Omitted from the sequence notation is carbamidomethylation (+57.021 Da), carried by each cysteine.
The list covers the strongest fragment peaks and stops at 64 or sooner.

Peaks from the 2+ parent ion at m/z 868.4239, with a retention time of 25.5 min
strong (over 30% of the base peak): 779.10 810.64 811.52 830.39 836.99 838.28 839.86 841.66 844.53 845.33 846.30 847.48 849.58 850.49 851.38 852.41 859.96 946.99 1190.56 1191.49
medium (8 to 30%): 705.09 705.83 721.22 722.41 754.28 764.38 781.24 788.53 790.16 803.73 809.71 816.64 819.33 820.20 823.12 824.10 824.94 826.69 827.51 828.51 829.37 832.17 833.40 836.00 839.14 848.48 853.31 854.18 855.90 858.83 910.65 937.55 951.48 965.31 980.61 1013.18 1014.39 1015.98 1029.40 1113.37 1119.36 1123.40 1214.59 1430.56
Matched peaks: 851.38 y7 | 1190.56 y10 +PEL | 788.53 y13^2 +KEQ | 1113.37 b9 | 754.28 b6-18 | 852.41 y7 iso1 | 1191.49 y10 iso1
Possible peptides:
- CKEQPELEVQYQGK: 90%
PTMs: only the fixed ones
Molecular formula: C74H118N20O26S
Calculated monoisotopic mass: 1734.8247 Da
Mass error: +4.9 ppm
Intensity explained: 17%
Backbone bonds with an ion: 4 of 13
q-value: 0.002
Source protein: Follistatin (Fst, P47931)
Protein's organism: Mus musculus
Measured neutral mass: 1734.833 Da
Stretches of unproven order: K2-Q4, P5-L7, E8-V9, Q10-K14

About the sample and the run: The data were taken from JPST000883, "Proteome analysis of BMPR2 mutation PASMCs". Origin (species): Mus musculus. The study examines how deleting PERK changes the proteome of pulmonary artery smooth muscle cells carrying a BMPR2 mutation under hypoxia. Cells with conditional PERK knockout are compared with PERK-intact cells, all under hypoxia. Experimental condition: material: pulmonary artery smooth muscle cells; genotype: BMPR2 mutant, PERK conditional knockout; treatment: hypoxia. Proteins were subjected to digestion with trypsin. Acquisition instrument: Orbitrap Fusion ETD. Low-resolution MS/MS; allow 0.5 m/z on fragment masses.